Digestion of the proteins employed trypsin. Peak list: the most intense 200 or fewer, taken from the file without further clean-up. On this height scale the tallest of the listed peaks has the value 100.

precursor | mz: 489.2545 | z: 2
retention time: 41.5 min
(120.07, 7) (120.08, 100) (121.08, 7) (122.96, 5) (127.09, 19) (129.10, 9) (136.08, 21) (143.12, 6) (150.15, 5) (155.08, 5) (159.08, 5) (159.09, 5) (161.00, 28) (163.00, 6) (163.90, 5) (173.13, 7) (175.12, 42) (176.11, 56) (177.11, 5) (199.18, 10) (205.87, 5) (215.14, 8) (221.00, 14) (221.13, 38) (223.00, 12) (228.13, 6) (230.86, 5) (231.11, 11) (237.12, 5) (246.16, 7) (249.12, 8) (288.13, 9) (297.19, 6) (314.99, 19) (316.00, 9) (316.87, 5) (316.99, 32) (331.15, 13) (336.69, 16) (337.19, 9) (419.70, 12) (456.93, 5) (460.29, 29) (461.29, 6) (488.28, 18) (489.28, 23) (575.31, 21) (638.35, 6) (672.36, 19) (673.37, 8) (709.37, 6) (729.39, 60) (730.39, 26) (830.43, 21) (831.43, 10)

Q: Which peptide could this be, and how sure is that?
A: FTGPDTLAR - firm

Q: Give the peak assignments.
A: y1 = 175.12, y2 = 246.16, y4 = 460.29, y5 = 575.31, y6 = 672.36, y6++ = 336.69, y7 = 729.39, y8 = 830.43, b2 = 249.12, b2-H2O = 231.11, b3-H2O = 288.13, a2 = 221.13, internal-GP-CO = 127.09, internal-GP = 155.08, internal-TG = 159.08, internal-TL = 215.14, imm F = 120.08, imm F 13C = 121.08, y6++ 13C = 337.19, y6 13C = 673.37, y7 13C = 730.39, y8 13C = 831.43

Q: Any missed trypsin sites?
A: Missed cleavages: none.